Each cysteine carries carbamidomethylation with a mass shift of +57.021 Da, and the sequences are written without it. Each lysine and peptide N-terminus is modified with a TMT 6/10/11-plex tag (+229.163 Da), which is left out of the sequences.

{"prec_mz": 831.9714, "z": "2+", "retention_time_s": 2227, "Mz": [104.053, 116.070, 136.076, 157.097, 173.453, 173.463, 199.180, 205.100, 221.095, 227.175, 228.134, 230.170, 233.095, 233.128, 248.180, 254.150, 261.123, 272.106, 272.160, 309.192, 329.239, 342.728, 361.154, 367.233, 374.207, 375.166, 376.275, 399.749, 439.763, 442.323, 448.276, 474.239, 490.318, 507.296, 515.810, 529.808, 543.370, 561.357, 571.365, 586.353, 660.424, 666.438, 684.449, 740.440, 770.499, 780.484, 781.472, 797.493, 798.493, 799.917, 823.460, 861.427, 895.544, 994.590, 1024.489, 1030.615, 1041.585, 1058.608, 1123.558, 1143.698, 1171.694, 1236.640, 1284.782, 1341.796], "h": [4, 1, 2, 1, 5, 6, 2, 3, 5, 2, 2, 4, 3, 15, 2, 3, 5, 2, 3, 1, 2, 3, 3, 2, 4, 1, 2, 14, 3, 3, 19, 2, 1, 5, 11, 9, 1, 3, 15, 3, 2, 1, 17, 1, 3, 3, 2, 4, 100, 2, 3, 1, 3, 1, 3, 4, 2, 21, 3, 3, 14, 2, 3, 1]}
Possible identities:
1. VIEINPYLLGTMA	0.99
Molecular formula: C74[13C]4H128N15[15N]O21S | Calculated mass: 1661.9265 Da | Source protein: Proteasome subunit beta type-5 (PSMB5, P28074) | Protein positions: 93-105
Fragment ions:
m/z 221.10: y2
m/z 329.24: b1
m/z 442.32: b2
m/z 571.37: b3
m/z 684.45: b4
m/z 798.49: b5
m/z 895.54: b6
m/z 1058.61: b7
m/z 1171.69: b8
m/z 1284.78: b9
m/z 1341.80: b10
m/z 361.15: y4-H2O
m/z 474.24: y5-H2O
m/z 666.44: b4-H2O
m/z 780.48: b5-H2O
m/z 781.47: b5-NH3
m/z 1041.59: b7-NH3
m/z 543.37: a3
m/z 770.50: a5
m/z 1030.62: a7
m/z 1143.70: a8
m/z 823.46: parent-NH3++
m/z 199.18: internal LL-CO
m/z 205.10: internal TM-CO
m/z 227.18: internal LL
m/z 228.13: internal IN
m/z 233.10: internal TM
m/z 233.13: internal PY-CO
m/z 254.15: internal LGT-H2O
m/z 261.12: internal PY
m/z 272.16: internal LGT
m/z 374.21: internal PYL
m/z 375.17: internal NPY
m/z 104.05: imm(M)
m/z 136.08: imm(Y)
m/z 230.17: cleaved tag

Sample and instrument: Source organism: Homo sapiens. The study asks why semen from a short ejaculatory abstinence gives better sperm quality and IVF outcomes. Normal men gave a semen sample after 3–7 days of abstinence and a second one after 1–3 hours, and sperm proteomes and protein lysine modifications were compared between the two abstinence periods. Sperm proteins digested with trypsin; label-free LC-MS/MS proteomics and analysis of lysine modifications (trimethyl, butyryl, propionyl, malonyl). The sample: material: sperm from semen; clinical group: normal. Proteolytic enzyme: trypsin. Acquisition: HCD on Orbitrap Fusion.